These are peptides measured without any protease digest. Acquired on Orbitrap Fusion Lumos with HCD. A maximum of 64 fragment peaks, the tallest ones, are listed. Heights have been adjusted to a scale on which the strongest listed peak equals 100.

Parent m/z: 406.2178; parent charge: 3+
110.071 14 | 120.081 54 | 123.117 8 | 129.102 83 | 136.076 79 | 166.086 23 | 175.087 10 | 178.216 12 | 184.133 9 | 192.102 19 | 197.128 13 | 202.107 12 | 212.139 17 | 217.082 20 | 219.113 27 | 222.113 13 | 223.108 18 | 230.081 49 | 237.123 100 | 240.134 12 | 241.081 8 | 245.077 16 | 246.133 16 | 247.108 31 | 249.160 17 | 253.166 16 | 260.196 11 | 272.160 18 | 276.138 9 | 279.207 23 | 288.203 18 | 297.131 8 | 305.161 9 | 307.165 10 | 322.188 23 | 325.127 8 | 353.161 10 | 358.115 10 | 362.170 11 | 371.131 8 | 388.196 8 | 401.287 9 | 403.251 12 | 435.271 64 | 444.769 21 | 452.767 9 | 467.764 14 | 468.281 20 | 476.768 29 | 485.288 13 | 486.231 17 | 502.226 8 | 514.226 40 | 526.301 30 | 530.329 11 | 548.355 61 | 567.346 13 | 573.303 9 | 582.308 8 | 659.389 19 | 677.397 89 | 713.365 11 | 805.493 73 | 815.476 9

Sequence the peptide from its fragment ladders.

The precursor at m/z 406.2178 with charge 3+ has a neutral mass of 1215.632 Da.

The y series goes from the C-terminus, and its starting value is water plus a proton (19.018):
y1 166.086: +147.068 = F
y2 322.188: +156.102 = R
y3 435.271: +113.083 = L/I
y4 548.355: +113.084 = L/I
y5 677.397: +129.042 = E
y6 805.493: +128.096 = K
From the end of the y ladder to the whole peptide (MH+): 411.15 = residues not identified by this step

So far the sequence reads <411.15>KELLRF, with masses in place of the unread parts. Mass does not tell L from I, so L stands for either.

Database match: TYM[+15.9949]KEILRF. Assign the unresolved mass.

411.15: TYM[+15.9949], 411.146 by calculation
Peptide mass: 1215.632 Da (calculated).

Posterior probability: 99%
Fragment matches:
120.081,immonium F
136.076,immonium Y
166.086,y1
237.123,a2
247.108,b2-H2O
276.138,int(M[+15.9949]K)
305.161,y2-NH3
322.188,y2
403.251,y6++
435.271,y3
444.769,y7-CH4SO++
467.764,y7-H2O++
476.768,y7++
548.355,y4
659.389,y5-H2O
677.397,y5
805.493,y6